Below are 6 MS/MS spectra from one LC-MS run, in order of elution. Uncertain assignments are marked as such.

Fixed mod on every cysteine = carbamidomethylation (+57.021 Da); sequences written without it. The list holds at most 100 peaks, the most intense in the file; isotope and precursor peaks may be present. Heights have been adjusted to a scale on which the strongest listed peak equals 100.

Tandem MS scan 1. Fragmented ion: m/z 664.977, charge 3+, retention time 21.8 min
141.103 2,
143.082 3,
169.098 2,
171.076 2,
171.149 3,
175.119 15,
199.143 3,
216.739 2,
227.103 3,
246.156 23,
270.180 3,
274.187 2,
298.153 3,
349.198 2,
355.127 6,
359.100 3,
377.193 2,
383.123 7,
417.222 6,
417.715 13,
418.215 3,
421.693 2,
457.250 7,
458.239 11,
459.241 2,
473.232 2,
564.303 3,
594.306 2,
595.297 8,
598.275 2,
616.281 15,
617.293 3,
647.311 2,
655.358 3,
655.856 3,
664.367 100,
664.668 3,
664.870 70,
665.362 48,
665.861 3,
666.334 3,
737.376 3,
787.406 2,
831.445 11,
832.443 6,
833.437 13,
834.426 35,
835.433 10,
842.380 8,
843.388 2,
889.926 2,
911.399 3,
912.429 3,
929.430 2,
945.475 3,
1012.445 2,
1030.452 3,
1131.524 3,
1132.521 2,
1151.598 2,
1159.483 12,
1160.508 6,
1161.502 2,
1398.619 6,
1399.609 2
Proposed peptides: no peptide assigned
Measured neutral mass: 1991.909 Da

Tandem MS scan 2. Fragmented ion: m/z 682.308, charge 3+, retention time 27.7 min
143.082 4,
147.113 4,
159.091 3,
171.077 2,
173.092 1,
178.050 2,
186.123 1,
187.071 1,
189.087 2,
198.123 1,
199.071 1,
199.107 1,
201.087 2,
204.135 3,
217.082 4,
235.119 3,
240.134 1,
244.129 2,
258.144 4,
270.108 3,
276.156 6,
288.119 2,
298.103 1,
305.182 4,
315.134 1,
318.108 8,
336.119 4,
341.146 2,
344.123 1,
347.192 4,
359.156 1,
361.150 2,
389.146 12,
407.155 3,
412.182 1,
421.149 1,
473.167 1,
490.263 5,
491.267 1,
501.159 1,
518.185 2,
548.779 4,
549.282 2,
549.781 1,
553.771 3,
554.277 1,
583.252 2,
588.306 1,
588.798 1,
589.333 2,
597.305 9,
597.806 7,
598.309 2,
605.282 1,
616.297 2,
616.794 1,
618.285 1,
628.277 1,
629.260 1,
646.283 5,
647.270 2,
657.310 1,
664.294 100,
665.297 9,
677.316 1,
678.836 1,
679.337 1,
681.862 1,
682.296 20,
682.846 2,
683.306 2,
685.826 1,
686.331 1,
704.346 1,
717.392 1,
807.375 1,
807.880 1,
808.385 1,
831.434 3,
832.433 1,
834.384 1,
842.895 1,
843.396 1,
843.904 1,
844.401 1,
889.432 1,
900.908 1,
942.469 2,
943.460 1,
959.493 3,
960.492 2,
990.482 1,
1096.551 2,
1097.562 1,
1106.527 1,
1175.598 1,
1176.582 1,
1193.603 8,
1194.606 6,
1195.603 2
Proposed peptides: unknown
Measured neutral mass: 2043.902 Da

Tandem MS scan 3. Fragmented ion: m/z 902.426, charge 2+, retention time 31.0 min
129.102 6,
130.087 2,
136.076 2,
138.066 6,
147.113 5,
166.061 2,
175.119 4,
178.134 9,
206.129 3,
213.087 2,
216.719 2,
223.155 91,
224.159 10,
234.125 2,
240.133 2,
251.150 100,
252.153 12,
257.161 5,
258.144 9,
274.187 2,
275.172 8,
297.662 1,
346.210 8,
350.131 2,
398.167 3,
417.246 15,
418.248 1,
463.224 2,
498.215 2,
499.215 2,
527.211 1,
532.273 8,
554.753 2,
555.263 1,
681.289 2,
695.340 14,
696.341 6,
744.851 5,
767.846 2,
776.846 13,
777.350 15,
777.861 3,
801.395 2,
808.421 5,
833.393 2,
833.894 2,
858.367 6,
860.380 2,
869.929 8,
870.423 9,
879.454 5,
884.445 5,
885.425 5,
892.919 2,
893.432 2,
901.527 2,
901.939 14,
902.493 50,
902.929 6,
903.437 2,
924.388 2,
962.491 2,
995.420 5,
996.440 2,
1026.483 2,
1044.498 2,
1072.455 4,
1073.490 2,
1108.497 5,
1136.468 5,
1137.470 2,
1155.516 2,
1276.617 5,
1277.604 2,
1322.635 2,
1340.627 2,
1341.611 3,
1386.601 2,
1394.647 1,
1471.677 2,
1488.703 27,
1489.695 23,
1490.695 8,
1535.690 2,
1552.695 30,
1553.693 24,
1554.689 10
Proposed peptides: unidentified
Measured neutral mass: 1802.837 Da

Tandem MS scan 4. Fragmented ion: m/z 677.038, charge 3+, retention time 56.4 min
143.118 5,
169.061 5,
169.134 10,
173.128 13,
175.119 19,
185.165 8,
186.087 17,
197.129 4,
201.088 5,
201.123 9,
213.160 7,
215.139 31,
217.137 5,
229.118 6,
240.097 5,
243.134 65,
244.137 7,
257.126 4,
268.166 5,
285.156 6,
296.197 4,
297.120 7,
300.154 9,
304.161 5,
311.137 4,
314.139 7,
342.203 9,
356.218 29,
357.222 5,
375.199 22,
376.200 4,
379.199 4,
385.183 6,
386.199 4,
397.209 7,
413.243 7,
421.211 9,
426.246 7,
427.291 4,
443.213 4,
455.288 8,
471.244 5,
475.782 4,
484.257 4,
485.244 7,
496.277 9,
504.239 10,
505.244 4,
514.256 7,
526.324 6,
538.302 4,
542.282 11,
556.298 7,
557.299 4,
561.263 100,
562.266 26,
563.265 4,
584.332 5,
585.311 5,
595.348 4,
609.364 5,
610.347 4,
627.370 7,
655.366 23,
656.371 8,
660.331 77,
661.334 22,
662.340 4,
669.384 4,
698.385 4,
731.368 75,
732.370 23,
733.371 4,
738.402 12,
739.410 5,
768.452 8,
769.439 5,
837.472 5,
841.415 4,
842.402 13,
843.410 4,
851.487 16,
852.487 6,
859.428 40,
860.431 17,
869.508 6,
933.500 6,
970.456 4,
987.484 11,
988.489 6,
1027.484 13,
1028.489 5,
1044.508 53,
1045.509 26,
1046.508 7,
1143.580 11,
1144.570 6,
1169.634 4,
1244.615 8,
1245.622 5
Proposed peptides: none found
Measured neutral mass: 2028.092 Da

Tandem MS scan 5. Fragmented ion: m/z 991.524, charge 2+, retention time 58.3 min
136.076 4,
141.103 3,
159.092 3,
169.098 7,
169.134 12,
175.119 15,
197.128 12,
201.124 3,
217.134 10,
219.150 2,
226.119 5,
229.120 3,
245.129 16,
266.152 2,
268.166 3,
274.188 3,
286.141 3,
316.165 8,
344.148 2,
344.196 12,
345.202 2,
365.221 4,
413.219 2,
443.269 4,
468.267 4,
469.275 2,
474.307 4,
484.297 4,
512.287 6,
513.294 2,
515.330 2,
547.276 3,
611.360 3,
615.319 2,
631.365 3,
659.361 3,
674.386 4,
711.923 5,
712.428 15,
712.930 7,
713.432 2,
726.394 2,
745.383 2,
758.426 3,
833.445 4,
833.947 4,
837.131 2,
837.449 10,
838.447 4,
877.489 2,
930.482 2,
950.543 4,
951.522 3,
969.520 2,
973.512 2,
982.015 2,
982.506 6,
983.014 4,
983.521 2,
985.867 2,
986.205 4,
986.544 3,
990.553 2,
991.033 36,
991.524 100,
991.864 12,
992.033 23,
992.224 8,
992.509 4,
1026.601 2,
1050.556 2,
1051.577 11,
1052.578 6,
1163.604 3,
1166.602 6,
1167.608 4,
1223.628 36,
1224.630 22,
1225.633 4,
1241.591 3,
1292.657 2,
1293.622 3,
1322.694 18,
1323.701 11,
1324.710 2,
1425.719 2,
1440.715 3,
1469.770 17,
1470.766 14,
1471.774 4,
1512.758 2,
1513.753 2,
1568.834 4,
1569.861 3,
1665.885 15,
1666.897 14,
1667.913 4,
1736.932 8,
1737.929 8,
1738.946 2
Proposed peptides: no peptide assigned
Measured neutral mass: 1981.033 Da

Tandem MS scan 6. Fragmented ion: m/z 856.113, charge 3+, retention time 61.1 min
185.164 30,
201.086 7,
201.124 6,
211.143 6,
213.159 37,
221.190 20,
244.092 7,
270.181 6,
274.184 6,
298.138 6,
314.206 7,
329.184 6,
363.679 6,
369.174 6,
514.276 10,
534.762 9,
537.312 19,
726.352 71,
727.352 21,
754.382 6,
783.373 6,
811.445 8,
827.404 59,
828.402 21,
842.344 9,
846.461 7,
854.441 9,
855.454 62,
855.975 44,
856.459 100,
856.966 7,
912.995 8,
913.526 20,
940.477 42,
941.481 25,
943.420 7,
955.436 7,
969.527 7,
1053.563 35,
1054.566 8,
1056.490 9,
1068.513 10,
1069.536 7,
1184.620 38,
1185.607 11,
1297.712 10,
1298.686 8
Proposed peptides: unidentified
Measured neutral mass: 2565.317 Da
Part of the spectrum fits: VLTPAEASAEADIIMLLTPDTTHR/3 at m/z 855.78, with 213.159 b2; 314.206 b3; 514.276 y4; 726.352 y6; 827.404 y7; 1053.563 y9

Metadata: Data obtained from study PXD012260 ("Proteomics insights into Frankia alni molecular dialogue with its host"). Material from Frankia alni ACN14a was analysed. Proteins were digested with trypsin. For these measurements the instrument was Q Exactive.